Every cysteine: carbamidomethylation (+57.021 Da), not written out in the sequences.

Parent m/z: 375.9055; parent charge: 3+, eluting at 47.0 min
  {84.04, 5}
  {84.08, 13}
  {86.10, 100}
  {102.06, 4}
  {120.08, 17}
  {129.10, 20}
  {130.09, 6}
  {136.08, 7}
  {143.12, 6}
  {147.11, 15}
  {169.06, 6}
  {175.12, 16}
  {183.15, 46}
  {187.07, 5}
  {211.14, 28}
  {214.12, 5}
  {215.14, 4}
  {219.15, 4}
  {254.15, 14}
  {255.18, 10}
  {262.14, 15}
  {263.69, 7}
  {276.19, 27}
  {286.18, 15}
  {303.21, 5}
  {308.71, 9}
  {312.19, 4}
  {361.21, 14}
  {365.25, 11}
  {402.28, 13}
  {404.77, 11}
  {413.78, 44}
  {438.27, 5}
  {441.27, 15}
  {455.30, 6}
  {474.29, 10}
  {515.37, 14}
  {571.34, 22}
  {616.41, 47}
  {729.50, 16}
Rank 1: EGIPLTIVKR, 99%
Bonds covered: 8 of 9 | Residues whose order the peaks leave open: E1-G2
Interpreted peaks: 175.12 [y1 +R] | 303.21 [y2 +K] | 402.28 [y3 +V] | 515.37 [y4 +I] | 616.41 [y5 +T] | 308.71 [y5^2+] | 729.50 [y6 +L] | 365.25 [y6^2+] | 413.78 [y7^2+ +P] | 276.19 [y7^3+] | 187.07 [b2 +EG] | 404.77 [y7-H2O^2+] | 169.06 [b2-H2O] | 102.06 [a1] | 183.15 [internal-IP-CO] | 211.14 [internal-IP] | 215.14 [internal-LT] | 312.19 [internal-PLT] | 84.04 [imm. E-H2O] | 84.08 [imm. K-NH3] | 86.10 [imm. L/I]
Apparently also in the isolation window: LKVNVPLVDK (3+, m/z 375.57): 147.11 [y1] | 262.14 [y2] | 361.21 [y3] | 455.30 [b4] | 474.29 [y4] | 571.34 [y5]

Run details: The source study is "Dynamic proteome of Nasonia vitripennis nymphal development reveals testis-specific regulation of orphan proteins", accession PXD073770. Taxonomy: Nasonia vitripennis. The protease used was trypsin. The mass spectrometer was Q Exactive HF.